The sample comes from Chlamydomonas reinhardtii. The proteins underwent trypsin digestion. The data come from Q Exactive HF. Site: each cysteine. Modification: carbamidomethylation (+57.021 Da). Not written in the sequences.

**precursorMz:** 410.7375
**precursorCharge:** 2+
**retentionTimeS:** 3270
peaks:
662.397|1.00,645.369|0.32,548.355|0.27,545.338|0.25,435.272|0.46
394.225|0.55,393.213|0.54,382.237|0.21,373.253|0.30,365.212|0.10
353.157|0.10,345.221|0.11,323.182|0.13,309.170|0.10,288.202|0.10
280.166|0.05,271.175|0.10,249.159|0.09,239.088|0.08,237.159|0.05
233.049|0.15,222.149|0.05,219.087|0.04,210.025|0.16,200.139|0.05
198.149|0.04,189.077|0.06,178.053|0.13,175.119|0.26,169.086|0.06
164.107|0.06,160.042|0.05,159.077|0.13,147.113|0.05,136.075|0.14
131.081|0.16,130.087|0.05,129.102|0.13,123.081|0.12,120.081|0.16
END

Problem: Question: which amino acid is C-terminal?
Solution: It is arginine (R).

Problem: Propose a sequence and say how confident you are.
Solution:
* SANIFIR	high

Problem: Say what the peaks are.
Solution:
- imm(F), 120.081
- a2, 131.081
- b2, 159.077
- y1, 175.119
- y2-17, 271.175
- y2, 288.202
- y3, 435.272
- y4, 548.355
- y5-17, 645.369
- y5, 662.397

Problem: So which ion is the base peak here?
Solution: Peak m/z 662.397 -> y5: the last 5 residues (NIFIR), charge 1+.

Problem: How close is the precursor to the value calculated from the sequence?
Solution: With a calculated m/z of 410.7374, the error comes to +0.2 ppm.

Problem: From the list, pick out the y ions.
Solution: y1, y2, y3, y4 and y5.